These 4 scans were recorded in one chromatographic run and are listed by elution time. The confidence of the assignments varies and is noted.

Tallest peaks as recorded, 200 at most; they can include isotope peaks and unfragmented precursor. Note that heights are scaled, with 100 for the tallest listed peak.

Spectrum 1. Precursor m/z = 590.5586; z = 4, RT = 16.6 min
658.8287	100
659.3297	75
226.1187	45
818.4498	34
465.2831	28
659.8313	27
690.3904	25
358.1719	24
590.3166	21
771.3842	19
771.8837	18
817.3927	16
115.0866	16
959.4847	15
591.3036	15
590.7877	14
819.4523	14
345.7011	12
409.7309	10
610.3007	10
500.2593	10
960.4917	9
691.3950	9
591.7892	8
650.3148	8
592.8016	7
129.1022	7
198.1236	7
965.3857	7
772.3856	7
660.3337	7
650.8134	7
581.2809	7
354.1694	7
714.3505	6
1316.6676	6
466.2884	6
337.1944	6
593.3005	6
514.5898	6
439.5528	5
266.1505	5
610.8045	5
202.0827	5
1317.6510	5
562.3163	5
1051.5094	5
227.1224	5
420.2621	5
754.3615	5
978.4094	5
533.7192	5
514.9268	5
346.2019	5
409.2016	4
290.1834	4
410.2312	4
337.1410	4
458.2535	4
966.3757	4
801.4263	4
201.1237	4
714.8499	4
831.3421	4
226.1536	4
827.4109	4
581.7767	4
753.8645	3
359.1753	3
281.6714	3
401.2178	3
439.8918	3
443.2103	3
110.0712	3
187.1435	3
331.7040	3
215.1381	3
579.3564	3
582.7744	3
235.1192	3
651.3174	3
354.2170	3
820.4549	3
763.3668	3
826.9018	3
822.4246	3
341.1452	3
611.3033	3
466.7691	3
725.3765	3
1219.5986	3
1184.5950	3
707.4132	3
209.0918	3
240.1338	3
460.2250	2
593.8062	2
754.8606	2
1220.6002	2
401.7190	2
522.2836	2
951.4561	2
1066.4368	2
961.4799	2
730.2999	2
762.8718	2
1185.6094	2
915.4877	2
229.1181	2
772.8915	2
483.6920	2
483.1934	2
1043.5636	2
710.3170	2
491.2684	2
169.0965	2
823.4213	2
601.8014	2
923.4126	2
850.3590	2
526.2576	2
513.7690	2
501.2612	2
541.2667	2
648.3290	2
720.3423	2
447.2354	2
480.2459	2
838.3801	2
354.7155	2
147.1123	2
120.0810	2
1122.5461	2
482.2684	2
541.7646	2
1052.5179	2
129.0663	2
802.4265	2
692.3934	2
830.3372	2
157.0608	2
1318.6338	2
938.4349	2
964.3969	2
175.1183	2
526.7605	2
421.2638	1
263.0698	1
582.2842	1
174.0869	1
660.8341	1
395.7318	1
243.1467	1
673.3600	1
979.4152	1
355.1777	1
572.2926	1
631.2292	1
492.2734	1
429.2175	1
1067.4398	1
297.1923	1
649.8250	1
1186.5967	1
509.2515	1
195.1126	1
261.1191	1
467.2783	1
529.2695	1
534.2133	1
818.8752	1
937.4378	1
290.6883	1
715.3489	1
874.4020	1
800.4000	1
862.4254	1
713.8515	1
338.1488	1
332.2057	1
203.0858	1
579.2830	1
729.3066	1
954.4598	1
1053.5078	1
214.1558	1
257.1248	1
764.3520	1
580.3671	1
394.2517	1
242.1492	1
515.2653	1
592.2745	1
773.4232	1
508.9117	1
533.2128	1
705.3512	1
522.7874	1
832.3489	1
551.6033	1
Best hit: KPPAAPQQPQPPAPHPPQHPQN
P(correct): 0.99
Modified residues: none; Precursor error: +3.0 ppm
Assignments:
- 658.8287: y12++
- 659.3297: y12++ iso1
- 226.1187: internal PQ
- 818.4498: b8
- 465.2831: b5
- 659.8313: y12++ iso2
- 690.3904: b7
- 358.1719: y3
- 771.3842: y14++
- 771.8837: y14++ iso1
- 817.3927: y7
- 819.4523: b8 iso1
- 345.7011: b7++
- 409.7309: b8++
- 610.3007: y11++
- 500.2593: internal PPAPH
- 691.3950: b7 iso1
- 650.3148: y12-NH3++
- 198.1236: internal PQ-CO
- 772.3856: y14++ iso2
- 660.3337: y12++ iso3
- 650.8134: y12-NH3++ iso1
- 714.3505: y13-NH3++
- 1316.6676: y12
- 466.2884: b5 iso1
- 593.3005: internal PAAPQQ
- 514.5898: y14+++
- 439.5528: y12+++
- 266.1505: internal PPA
- 610.8045: y11++ iso1
- 1051.5094: y9
- 227.1224: internal PQ iso1
- 514.9268: y14+++ iso1
- 346.2019: b7++ iso1
- 409.2016: y7++
- 410.2312: b8++ iso1
- 458.2535: b9++
- 801.4263: b8-NH3
- 714.8499: y13-NH3++ iso1
- 226.1536: b2
- 827.4109: y15-NH3++ iso1
- 359.1753: y3 iso1
- 281.6714: b6++
- 401.2178: b8-NH3++
- 110.0712: Imm-H
- 235.1192: internal PH
- 651.3174: y12-NH3++ iso2
- 820.4549: b8 iso2
- 763.3668: y14-NH3++ iso1
- 826.9018: y15-NH3++
- 341.1452: y3-NH3
- 611.3033: y11++ iso2
- 1219.5986: y11
- 240.1338: internal PAA
- 1220.6002: y11 iso1
- 401.7190: b8-NH3++ iso1
- 522.2836: b10++
- 762.8718: y14-NH3++
- 772.8915: y14++ iso3
- 1043.5636: b10
- 169.0965: internal PA
- 526.2576: y9++
- 513.7690: b10-NH3++
- 501.2612: internal PPAPH iso1
- 720.3423: y6
- 1122.5461: y10
- 1052.5179: y9 iso1
- 802.4265: b8-NH3 iso1
- 692.3934: b7 iso2
- 526.7605: y9++ iso1
- 673.3600: b7-NH3
- 195.1126: internal PP
- 261.1191: y2
- 937.4378: y8-NH3
- 715.3489: y13-NH3++ iso2
- 954.4598: y8
- 257.1248: internal QQ
- 515.2653: y14+++ iso2
- 522.7874: b10++ iso1

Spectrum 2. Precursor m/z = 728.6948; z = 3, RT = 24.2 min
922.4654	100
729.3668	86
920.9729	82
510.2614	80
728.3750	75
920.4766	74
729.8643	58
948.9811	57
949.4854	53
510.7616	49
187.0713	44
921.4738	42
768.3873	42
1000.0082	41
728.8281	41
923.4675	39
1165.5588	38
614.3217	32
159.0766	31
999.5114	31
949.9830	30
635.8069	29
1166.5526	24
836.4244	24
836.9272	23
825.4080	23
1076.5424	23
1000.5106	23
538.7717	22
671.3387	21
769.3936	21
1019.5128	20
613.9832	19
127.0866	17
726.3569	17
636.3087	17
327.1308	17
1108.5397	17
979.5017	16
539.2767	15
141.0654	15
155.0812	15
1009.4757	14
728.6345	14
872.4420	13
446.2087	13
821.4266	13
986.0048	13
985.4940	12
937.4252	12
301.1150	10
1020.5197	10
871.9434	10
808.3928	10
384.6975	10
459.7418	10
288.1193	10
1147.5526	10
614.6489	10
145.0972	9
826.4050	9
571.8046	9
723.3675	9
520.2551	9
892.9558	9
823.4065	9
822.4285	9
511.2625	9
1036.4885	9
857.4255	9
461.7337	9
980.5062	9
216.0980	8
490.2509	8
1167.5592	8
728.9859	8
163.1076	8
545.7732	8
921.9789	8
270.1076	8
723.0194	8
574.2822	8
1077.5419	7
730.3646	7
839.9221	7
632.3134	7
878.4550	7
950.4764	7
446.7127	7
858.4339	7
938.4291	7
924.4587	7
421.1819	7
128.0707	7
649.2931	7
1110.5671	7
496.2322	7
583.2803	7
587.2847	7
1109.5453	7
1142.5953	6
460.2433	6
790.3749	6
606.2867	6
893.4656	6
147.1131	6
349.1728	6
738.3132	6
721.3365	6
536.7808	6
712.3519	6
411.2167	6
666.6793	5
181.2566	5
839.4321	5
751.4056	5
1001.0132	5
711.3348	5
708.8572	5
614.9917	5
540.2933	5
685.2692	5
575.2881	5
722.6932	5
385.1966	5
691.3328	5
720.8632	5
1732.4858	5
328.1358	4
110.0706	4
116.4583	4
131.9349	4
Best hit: GETGPAGRPGEVGPPGPP[+15.9949]GPAGEK
P(correct): 0.30
Runners-up: GETGPAGRPGEVGPPGPPGP[+15.9949]AGEK (prob. 0.30); none of these (prob. 0.40)
Same sequence; the site is what is uncertain.
Assignments (top candidate):
- 922.4654: y10
- 920.9729: y20++ iso1
- 510.2614: y11++
- 920.4766: y20++
- 948.9811: y21++
- 949.4854: y21++ iso1
- 510.7616: y11++ iso1
- 187.0713: b2
- 921.4738: y20++ iso2
- 768.3873: y8
- 1000.0082: y22++ iso1
- 923.4675: y10 iso1
- 1165.5588: b13
- 159.0766: a2
- 999.5114: y22++
- 949.9830: y21++ iso2
- 1166.5526: b13 iso1
- 836.4244: y18++
- 836.9272: y18++ iso1
- 825.4080: y9
- 1076.5424: y12
- 1000.5106: y22++ iso2
- 538.7717: y12++
- 671.3387: y7
- 769.3936: y8 iso1
- 1019.5128: y11
- 127.0866: internal GP-CO
- 726.3569: b8
- 327.1308: b4-H2O
- 1108.5397: b12
- 539.2767: y12++ iso1
- 155.0812: internal GP
- 1009.4757: b11
- 872.4420: y19++ iso1
- 1020.5197: y11 iso1
- 871.9434: y19++
- 808.3928: y9-NH3
- 384.6975: y8++
- 288.1193: b3
- 1147.5526: b13-H2O
- 826.4050: y9 iso1
- 823.4065: b9
- 511.2625: y11++ iso2
- 461.7337: y10++
- 1167.5592: b13 iso2
- 545.7732: b12-H2O++
- 921.9789: y20++ iso3
- 270.1076: b3-H2O
- 723.0194: precursor-NH3+++
- 574.2822: b13-H2O++
- 1077.5419: y12 iso1
- 950.4764: y21++ iso3
- 496.2322: b11-H2O++
- 583.2803: b13++
- 1109.5453: b12 iso1
- 147.1131: y1
- 1001.0132: y22++ iso3
- 722.6932: precursor-H2O+++
- 385.1966: y8++ iso1
- 720.8632: y16-H2O++
- 328.1358: b4-H2O iso1

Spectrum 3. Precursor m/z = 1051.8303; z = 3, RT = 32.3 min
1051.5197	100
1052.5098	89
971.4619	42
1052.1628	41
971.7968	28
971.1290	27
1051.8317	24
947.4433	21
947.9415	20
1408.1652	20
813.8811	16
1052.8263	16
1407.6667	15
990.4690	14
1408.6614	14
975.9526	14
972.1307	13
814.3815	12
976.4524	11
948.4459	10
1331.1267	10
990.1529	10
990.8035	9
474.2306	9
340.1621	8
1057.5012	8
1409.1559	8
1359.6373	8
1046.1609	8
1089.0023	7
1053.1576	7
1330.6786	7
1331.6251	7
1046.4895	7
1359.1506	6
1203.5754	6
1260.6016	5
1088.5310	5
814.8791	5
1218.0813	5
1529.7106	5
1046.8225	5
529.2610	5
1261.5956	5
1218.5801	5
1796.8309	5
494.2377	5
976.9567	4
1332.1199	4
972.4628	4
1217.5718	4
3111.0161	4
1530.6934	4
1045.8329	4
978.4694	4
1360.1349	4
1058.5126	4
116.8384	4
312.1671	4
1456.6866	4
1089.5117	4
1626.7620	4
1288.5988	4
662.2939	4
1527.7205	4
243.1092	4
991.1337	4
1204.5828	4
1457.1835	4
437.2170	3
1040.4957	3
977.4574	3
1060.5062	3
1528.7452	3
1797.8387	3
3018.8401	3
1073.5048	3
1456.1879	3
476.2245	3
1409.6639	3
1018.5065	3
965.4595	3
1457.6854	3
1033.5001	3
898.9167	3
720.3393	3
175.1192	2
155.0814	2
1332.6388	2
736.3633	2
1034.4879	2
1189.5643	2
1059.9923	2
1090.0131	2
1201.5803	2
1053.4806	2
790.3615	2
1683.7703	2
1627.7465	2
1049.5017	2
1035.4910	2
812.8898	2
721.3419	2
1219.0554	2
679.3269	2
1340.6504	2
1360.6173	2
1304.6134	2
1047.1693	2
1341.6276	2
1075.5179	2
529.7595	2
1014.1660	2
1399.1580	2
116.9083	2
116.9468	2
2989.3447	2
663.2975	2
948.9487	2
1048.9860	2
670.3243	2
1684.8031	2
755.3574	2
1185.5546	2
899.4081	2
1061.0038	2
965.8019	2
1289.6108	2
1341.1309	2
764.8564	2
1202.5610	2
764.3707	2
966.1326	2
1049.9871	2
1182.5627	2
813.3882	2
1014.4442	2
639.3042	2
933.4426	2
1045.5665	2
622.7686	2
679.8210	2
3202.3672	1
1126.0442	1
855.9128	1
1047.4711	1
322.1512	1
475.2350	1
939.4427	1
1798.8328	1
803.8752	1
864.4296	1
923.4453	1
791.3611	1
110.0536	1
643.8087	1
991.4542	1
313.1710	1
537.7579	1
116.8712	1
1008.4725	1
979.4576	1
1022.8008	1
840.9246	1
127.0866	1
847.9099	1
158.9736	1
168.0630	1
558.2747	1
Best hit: GGAGPPGPEGGKGP[+15.9949]AGPP[+15.9949]GPP[+15.9949]GASGSPGLQGMP[+15.9949]GER
P(correct): 0.30
Runners-up: GGAGPPGP[+15.9949]EGGKGPAGPP[+15.9949]GPP[+15.9949]GASGSPGLQGMP[+15.9949]GER (prob. 0.10); none of these (prob. 0.60)
Same sequence; the site is what is uncertain.
Assignments (top candidate):
- 1052.1628: precursor+++ iso1
- 1051.8317: precursor+++
- 947.4433: y20++
- 947.9415: y20++ iso1
- 1408.1652: y31++ iso1
- 813.8811: y17++
- 1407.6667: y31++
- 1408.6614: y31++ iso2
- 975.9526: y21++
- 814.3815: y17++ iso1
- 976.4524: y21++ iso1
- 948.4459: y20++ iso2
- 474.2306: y4
- 340.1621: b5
- 1057.5012: y10
- 1409.1559: y31++ iso3
- 1046.1609: precursor-H2O+++ iso1
- 1089.0023: b27-NH3++
- 1046.4895: precursor-H2O+++ iso2
- 1359.1506: y30++
- 1203.5754: b15
- 1260.6016: b16
- 814.8791: y17++ iso2
- 1218.0813: y27++ iso1
- 1529.7106: y16
- 1046.8225: precursor-H2O+++ iso3
- 529.2610: y10++
- 1261.5956: b16 iso1
- 1218.5801: y27++ iso2
- 1796.8309: y19
- 494.2377: b7
- 976.9567: y21++ iso2
- 1217.5718: y27++
- 1045.8329: precursor-H2O+++
- 1058.5126: y10 iso1
- 312.1671: a5
- 1456.6866: y32++ iso1
- 1089.5117: b27-NH3++ iso1
- 1626.7620: y17
- 1288.5988: y13
- 662.2939: y6
- 1527.7205: b19
- 243.1092: b4
- 1204.5828: b15 iso1
- 1457.1835: y32++ iso2
- 437.2170: b6
- 1040.4957: y10-NH3
- 977.4574: y21++ iso3
- 1797.8387: y19 iso1
- 1456.1879: y32++
- 476.2245: b7-H2O
- 1457.6854: y32++ iso3
- 898.9167: y19++
- 720.3393: b9
- 175.1192: y1
- 155.0814: internal GP
- 1090.0131: b27-NH3++ iso2
- 1201.5803: y12
- 790.3615: y7
- 1683.7703: y18
- 812.8898: b20++
- 721.3419: b9 iso1
- 679.3269: b17++
- 529.7595: y10++ iso1
- 1399.1580: y31-NH3++
- 663.2975: y6 iso1
- 948.9487: y20++ iso3
- 1048.9860: b26++
- 670.3243: b17-H2O++
- 755.3574: b19-H2O++
- 1185.5546: b15-H2O
- 1289.6108: y13 iso1
- 764.3707: b19++
- 1182.5627: b29++
- 813.3882: b20++ iso1
- 933.4426: b23++
- 322.1512: b5-H2O
- 475.2350: y4 iso1
- 1798.8328: y19 iso2
- 803.8752: b20-H2O++
- 791.3611: y7 iso1
- 313.1710: a5 iso1
- 127.0866: internal GP-CO

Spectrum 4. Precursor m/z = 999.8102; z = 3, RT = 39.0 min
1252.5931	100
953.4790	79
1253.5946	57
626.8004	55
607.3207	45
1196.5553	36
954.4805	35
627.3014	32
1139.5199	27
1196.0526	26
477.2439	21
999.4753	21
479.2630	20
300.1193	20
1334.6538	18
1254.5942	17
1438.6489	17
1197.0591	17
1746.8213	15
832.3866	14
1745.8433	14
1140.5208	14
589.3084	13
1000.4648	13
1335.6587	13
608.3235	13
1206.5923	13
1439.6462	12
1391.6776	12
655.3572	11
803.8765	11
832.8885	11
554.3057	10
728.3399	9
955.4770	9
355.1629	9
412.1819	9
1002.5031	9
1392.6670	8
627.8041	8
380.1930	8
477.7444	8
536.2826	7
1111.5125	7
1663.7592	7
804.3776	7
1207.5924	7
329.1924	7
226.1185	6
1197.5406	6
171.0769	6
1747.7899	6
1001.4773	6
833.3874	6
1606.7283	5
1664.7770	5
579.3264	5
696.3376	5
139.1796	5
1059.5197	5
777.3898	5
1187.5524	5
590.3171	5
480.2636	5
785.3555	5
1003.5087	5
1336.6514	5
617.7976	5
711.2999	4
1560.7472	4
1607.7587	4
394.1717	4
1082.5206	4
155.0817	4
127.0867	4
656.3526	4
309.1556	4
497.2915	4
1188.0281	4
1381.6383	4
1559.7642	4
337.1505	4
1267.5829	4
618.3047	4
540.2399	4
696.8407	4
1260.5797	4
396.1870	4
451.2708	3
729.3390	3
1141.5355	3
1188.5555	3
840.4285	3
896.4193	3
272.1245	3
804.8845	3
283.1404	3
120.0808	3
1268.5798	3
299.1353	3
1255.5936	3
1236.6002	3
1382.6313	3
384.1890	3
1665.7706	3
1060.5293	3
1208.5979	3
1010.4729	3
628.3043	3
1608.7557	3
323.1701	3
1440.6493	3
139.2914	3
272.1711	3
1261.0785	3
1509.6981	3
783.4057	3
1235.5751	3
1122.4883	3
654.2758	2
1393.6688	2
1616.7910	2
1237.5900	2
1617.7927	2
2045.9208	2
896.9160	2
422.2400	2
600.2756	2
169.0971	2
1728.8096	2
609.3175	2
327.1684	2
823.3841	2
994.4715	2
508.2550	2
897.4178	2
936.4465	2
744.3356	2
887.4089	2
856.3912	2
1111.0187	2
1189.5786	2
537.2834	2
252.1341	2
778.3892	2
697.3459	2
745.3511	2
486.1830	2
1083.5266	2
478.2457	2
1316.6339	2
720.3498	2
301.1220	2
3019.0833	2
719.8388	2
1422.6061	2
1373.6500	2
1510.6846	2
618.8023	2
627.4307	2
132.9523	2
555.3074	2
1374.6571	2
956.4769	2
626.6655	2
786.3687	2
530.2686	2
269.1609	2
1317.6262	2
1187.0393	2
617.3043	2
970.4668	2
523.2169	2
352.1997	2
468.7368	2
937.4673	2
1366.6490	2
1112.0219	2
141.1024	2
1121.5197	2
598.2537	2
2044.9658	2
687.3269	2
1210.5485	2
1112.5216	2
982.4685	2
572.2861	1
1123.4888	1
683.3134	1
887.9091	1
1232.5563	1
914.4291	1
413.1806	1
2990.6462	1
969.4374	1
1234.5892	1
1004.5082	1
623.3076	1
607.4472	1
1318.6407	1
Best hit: GPPGAVGAP[+15.9949]GPQGFQGPAGEP[+15.9949]GEP[+15.9949]GQTGPAGPR
P(correct): 0.75
Runners-up: none of these (prob. 0.25)
Assignments:
- 1252.5931: y13
- 953.4790: y10
- 1253.5946: y13 iso1
- 626.8004: y13++
- 607.3207: b8
- 1196.5553: y25++ iso1
- 954.4805: y10 iso1
- 627.3014: y13++ iso1
- 1139.5199: y24++
- 1196.0526: y25++
- 477.2439: y10++
- 479.2630: b6
- 300.1193: internal GEP[+15.9949]
- 1334.6538: b15
- 1254.5942: y13 iso2
- 1438.6489: y15
- 1197.0591: y25++ iso2
- 832.3866: y18++
- 1745.8433: b20
- 589.3084: b8-H2O
- 1335.6587: b15 iso1
- 608.3235: b8 iso1
- 1206.5923: b14
- 1439.6462: y15 iso1
- 1391.6776: b16
- 655.3572: y7
- 803.8765: y17++
- 832.8885: y18++ iso1
- 554.3057: y6
- 955.4770: y10 iso2
- 355.1629: internal PAGE
- 1002.5031: b12
- 627.8041: y13++ iso2
- 380.1930: b5
- 477.7444: y10++ iso1
- 536.2826: b7
- 1663.7592: y18
- 804.3776: y17++ iso1
- 1207.5924: b14 iso1
- 329.1924: y3
- 226.1185: internal PQ
- 171.0769: internal P[+15.9949]G
- 833.3874: y18++ iso2
- 1606.7283: y17
- 579.3264: a8
- 1059.5197: b13
- 777.3898: b10
- 1187.5524: y25-NH3++
- 590.3171: b8-H2O iso1
- 480.2636: b6 iso1
- 1003.5087: b12 iso1
- 1336.6514: b15 iso2
- 617.7976: y13-H2O++
- 1082.5206: y11
- 155.0817: b2
- 127.0867: a2
- 309.1556: b4
- 1381.6383: y14
- 1559.7642: b18
- 618.3047: y13-H2O++ iso1
- 396.1870: internal P[+15.9949]GPQ
- 840.4285: y9
- 896.4193: y19++
- 804.8845: y17++ iso2
- 283.1404: internal GPQ
- 120.0808: Imm-F
- 299.1353: internal P[+15.9949]GQ
- 1255.5936: y13 iso3
- 1382.6313: y14 iso1
- 384.1890: internal QTGP
- 1060.5293: b13 iso1
- 1208.5979: b14 iso2
- 628.3043: y13++ iso3
- 323.1701: internal PPGA
- 1440.6493: y15 iso2
- 272.1711: y2
- 1509.6981: y16
- 783.4057: y8
- 1235.5751: y13-NH3
- 1616.7910: b19
- 1617.7927: b19 iso1
- 896.9160: y19++ iso1
- 422.2400: internal PPGAV
- 600.2756: internal P[+15.9949]GPQGF
- 169.0971: internal PA
- 1728.8096: b20-NH3
- 327.1684: internal TGPA
- 823.3841: y18-H2O++
- 897.4178: y19++ iso2
- 936.4465: y10-NH3
- 887.4089: y19-H2O++
- 1111.0187: y23++
- 1189.5786: b14-NH3
- 537.2834: b7 iso1
- 252.1341: b3
- 778.3892: b10 iso1
- 1083.5266: y11 iso1
- 478.2457: y10++ iso2
- 1316.6339: b15-H2O
- 301.1220: internal GEP[+15.9949] iso1
- 719.8388: y15++
- 1373.6500: y30++
- 618.8023: y13-H2O++ iso2
- 555.3074: y6 iso1
- 956.4769: y10 iso3
- 1317.6262: b15-H2O iso1
- 1187.0393: y25-H2O++
- 352.1997: a5
- 468.7368: y10-NH3++
- 141.1024: internal PA-CO
- 887.9091: y19-H2O++ iso1
- 1234.5892: y13-H2O
- 1004.5082: b12 iso2
- 1318.6407: b15-H2O iso2

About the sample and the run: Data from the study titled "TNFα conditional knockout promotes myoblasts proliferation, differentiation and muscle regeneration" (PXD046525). Taxonomy: Mus musculus. The proteins were cleaved with trypsin. Note that the data were acquired on Orbitrap Exploris 480 with HCD fragmentation.